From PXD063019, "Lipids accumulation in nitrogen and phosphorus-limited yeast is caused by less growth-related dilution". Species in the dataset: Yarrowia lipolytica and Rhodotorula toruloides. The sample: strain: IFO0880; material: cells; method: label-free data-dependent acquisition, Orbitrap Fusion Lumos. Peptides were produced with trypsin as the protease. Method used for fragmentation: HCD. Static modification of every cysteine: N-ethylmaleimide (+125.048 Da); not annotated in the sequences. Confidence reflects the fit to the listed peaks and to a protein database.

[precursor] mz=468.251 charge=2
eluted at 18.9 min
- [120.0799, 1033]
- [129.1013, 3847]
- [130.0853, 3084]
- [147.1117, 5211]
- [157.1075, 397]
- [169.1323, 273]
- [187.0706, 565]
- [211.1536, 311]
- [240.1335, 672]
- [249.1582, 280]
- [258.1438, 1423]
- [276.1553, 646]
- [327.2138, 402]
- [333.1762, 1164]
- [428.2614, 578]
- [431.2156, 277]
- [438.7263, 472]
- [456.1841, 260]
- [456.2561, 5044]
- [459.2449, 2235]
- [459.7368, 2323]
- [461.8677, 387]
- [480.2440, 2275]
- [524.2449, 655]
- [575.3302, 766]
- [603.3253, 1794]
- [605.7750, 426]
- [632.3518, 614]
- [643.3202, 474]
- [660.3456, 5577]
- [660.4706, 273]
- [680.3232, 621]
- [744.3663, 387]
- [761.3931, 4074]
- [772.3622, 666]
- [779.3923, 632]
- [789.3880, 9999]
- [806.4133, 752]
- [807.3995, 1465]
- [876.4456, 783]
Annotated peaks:
147.11,y1 +K
276.16,y2 +E
333.18,y3 +G
480.24,y4 +F
680.32,y6 +AE
779.39,y7 +V
327.21,b3 +RVA
456.26,b4 +E
603.33,b5 +F
660.35,b6 +G
789.39,b7 +E
129.10,y1-H2O
130.09,y1-NH3
258.14,y2-H2O
643.32,b6-NH3
772.36,b7-NH3
428.26,a4
575.33,a5
632.35,a6
761.39,a7
459.24,prec-H2O++
459.74,prec-NH3++
187.07,internal GE
120.08,imm(F)
Interpretation: RVAEFGEK
Estimated confidence: very strong
Runners-up: none
Modifications: none
Calculated monoisotopic mass: 934.4872 Da
Share of listed intensity explained: 87%
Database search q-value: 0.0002
Order not shown by the fragments: none